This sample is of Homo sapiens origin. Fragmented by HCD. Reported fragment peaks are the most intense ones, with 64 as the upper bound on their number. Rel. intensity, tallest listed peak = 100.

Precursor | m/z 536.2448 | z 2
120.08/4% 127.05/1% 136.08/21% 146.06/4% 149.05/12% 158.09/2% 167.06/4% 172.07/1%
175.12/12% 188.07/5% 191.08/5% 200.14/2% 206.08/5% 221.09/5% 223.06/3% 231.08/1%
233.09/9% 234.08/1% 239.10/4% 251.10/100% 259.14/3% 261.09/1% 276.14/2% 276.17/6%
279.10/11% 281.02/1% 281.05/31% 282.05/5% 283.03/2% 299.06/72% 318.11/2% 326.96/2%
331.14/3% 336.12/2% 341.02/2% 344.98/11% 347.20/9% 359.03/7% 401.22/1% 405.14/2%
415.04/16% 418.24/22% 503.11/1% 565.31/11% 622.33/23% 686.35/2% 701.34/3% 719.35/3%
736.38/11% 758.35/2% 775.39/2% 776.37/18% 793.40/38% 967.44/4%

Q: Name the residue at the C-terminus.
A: R = arginine.

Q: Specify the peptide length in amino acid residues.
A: It has 10 residues.

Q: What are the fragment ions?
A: 175.12 = y1 +R | 276.17 = y2 +T | 347.20 = y3 +A | 418.24 = y4 +A | 565.31 = y5 +F | 622.33 = y6 +G | 736.38 = y7 +N | 793.40 = y8 +G | 279.10 = b2 +DY | 336.12 = b3 +G | 158.09 = y1-NH3 | 259.14 = y2-NH3 | 401.22 = y4-NH3 | 719.35 = y7-NH3 | 775.39 = y8-H2O | 776.37 = y8-NH3 | 261.09 = b2-H2O | 318.11 = b3-H2O | 251.10 = a2 | 172.07 = internal GN | 276.14 = internal GFA | 120.08 = Imm-F | 136.08 = Imm-Y

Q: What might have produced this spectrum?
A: DYGNGFAATR
Match probability: 99%
Close rivals: none found

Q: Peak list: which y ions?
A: y1, y2, y3, y4, y5, y6, y7 and y8.

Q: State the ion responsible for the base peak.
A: Ion a2 is the peak at m/z 251.10: the first 2 residues (DY), charge 1+, minus CO.

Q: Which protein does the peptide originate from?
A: Gastrokine-1 (GKN1, Q9NS71), residues 65 to 74.